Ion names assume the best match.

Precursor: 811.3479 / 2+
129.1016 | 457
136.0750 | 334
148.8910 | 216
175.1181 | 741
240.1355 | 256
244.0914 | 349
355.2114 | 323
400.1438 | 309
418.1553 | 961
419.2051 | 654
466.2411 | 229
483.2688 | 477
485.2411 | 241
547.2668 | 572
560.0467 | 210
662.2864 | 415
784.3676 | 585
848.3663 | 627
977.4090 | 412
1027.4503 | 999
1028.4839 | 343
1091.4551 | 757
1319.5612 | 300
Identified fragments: y1+ 175.1181; y3+ 419.2051; y4+ 547.2668; y5+ 662.2864; y6+ 848.3663; y7+ 977.4090; y8+ 1091.4551; y10+ 1319.5612; b4+ 418.1553; y4-CH4SO+ 483.2688; y6-CH4SO+ 784.3676; y8-CH4SO+ 1027.4503; b4-H2O+ 400.1438; internal QD 244.0914
Peptide: SSQDINEWDQPM[+15.9949]R
Certainty: confident, 99%
Mods: oxidation on M12 | Elemental formula: C66H100N20O26S | Error: -1.6 ppm | Measured neutral mass: 1620.681 Da | Residues whose order the peaks leave open: S1-Q3, P11-M12

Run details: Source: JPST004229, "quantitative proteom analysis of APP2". Species sampled: Arabidopsis thaliana. Enzymatic digestion was performed using trypsin. For these measurements the instrument was Orbitrap Exploris 480 and fragmentation was done by HCD.